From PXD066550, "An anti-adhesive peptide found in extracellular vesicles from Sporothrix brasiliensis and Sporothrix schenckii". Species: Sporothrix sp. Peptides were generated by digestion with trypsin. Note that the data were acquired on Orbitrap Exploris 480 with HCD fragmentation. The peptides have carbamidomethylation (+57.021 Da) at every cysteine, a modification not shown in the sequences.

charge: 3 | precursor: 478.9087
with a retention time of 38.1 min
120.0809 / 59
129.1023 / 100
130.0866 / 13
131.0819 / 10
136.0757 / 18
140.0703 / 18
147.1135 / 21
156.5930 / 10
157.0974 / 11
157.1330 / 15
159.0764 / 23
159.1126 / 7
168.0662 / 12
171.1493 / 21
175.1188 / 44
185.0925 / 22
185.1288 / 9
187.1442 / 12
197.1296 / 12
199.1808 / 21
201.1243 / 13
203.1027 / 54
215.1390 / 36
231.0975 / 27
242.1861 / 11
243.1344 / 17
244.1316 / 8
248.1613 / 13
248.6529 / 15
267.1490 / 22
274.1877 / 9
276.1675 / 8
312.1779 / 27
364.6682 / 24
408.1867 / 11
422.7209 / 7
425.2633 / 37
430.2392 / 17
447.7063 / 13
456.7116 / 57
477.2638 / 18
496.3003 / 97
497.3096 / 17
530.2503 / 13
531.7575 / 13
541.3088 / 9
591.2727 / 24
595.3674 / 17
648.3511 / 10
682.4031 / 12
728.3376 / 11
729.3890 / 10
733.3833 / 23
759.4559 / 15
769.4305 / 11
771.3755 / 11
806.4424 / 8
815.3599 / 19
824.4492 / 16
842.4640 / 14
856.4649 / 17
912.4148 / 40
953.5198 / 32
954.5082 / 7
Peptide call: TGTLTMNHMTVTK, probability 0.90
Elemental formula: C59H103N17O20S2 | Precursor mass error: +2.5 ppm | Bonds covered: 4 of 12 | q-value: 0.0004 | Stretches of unproven order: T1-G2, T3-L4, T5-V11
Fragment ions: y1-H2O (129.1023), y1-NH3 (130.0866), a2 (131.0819), y1 (147.1135), b2 (159.0764), y2 (248.1613), y9^2+ (531.7575)
Probably mixed in: ELLKPSSSVALHR (3+), giving y1 (175.1188), b2 (243.1344), y2 (312.1779), y3 (425.2633), y4 (496.3003), y5 (595.3674), y6 (682.4031), y7 (769.4305), b8 (842.4640), y8 (856.4649), y9 (953.5198)